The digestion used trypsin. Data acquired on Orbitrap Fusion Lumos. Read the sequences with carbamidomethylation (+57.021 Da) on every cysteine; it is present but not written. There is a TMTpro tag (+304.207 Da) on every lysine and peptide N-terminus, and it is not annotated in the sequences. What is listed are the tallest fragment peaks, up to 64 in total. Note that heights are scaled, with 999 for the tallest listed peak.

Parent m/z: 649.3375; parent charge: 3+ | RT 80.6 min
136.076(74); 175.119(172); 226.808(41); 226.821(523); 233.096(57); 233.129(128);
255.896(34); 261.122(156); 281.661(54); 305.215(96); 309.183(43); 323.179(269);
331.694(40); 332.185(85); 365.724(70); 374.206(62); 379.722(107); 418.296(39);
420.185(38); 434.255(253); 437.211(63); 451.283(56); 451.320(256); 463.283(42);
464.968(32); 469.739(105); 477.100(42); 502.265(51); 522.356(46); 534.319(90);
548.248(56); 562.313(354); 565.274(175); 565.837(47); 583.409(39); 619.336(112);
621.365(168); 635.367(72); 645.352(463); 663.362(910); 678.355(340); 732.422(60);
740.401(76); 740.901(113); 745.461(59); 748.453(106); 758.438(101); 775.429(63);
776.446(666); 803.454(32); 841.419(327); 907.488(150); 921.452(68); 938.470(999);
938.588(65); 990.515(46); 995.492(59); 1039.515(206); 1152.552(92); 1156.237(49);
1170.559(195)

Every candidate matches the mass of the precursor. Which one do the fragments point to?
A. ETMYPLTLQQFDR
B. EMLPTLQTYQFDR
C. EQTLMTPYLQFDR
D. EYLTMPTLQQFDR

C, sequence EQTLMTPYLQFDR. How many b and y ions does each candidate match? 4 for A, 5 for B, 14 for C and 4 for D.

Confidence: firm
Ion assignments: 938.47 -> y7, 663.36 -> b3, 776.45 -> b4, 645.35 -> b3-H2O, 562.31 -> b2, 678.36 -> y5, 841.42 -> y6, 434.26 -> b1, 1039.52 -> y8, 1170.56 -> y9, 565.27 -> y4, 175.12 -> y1, 261.12 -> int(PY), 907.49 -> b5, 233.13 -> int(PY-CO), 748.45 -> a4, 469.74 -> y7(2+), 758.44 -> b4-H2O, 305.22 -> cleaved tag, 1152.55 -> y9-H2O, 534.32 -> a2, 136.08 -> immonium Y, 635.37 -> a3, 921.45 -> y7-NH3, 437.21 -> y3, 374.21 -> int(PYL), 233.10 -> int(MT), 548.25 -> y4-NH3, 502.27 -> int(PYLQ), 990.52 -> b6-H2O, 420.19 -> y3-NH3